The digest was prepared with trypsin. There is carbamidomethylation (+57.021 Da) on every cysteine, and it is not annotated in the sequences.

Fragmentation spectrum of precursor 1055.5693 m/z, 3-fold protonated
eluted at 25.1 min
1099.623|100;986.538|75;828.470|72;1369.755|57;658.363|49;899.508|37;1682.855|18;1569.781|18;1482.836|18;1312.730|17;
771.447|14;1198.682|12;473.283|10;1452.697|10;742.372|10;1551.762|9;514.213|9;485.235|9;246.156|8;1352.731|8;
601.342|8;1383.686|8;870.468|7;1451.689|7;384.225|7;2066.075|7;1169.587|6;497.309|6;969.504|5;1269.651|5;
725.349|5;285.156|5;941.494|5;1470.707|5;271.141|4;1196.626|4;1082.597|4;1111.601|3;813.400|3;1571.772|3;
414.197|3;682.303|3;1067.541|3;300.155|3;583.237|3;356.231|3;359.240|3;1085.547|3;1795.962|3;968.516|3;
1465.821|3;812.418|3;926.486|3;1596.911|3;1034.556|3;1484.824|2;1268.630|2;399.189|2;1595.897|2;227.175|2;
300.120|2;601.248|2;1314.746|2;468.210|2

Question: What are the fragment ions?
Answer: 246.156 is y2+, 359.240 is y3+, 473.283 is y4+, 601.342 is y5+, 658.363 is y6+, 771.447 is y7+, 828.470 is y8+, 899.508 is y9+, 986.538 is y10+, 1099.623 is y11+, 1198.682 is y12+, 1312.730 is y13+, 1369.755 is y14+, 1482.836 is y15+, 300.155 is b3+, 414.197 is b4+, 485.235 is b5+, 742.372 is b8+, 870.468 is b9+, 1169.587 is b12+, 1383.686 is b14+, 1470.707 is b15+, 1569.781 is b16+, 1682.855 is b17+, 2066.075 is b21+, 969.504 is y10-NH3+, 1082.597 is y11-NH3+, 1352.731 is y14-NH3+, 1465.821 is y15-NH3+, 468.210 is b5-NH3+, 725.349 is b8-NH3+, 1452.697 is b15-H2O+, 1551.762 is b16-H2O+, 227.175 is IL internal, 271.141 is GNV internal, 285.156 is LGN internal, 300.120 is PSD internal, 384.225 is LGNV internal, 399.189 is PSDV internal, 514.213 is PSDVD internal, 601.248 is PSDVDS internal

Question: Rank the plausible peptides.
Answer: DALNASGLKPSDVDSVILGNVLSAGLGQNIAR
Estimated confidence: firm

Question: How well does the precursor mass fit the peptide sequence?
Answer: Against the calculated m/z of 1055.5685, the error is +0.7 ppm.